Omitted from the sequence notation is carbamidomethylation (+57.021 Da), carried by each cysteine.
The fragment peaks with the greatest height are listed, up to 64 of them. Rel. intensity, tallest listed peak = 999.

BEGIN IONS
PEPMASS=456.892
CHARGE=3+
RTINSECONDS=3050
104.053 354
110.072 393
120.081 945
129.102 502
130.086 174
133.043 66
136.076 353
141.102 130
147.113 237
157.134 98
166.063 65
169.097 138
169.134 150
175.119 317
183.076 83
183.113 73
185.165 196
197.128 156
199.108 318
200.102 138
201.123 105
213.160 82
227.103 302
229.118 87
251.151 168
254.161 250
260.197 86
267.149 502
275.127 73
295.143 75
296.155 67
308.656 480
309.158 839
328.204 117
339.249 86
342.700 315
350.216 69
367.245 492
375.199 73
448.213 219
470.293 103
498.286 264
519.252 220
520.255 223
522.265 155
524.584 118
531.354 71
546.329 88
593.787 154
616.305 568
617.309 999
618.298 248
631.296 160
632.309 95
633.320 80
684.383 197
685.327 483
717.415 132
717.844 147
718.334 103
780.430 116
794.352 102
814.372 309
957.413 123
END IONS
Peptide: AQVIYYSEMHK (confidence 0.99)
Chemical formula: C62H93N15O18S; Calculated mass: 1367.6544 Da; Backbone bonds with an ion: 5 of 10; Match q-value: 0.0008; Protein match: Bridging integrator 3 (Bin3, Q9JI08); Protein positions: 204-214; Taxon: Mus musculus; Measured neutral mass: 1367.654 Da; Stretches of unproven order: A1-Q2, V3-I4, S7-H10
Peak identities: imm. M 104.05 | imm. H 110.07 | y1-H2O 129.10 | y1-NH3 130.09 | imm. Y 136.08 | y1 147.11 | b2-NH3 183.08 | b2 200.10 | y2-NH3 267.15 | y5 631.30 | y6 794.35 | y7 957.41

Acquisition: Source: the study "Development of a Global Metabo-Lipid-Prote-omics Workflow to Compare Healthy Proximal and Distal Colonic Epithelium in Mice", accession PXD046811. This one is from Mus musculus. Experimental condition: genotype: wild type; health: healthy. Proteins were digested with trypsin. Acquisition details: instrument Q Exactive HF-X, fragmentation HCD.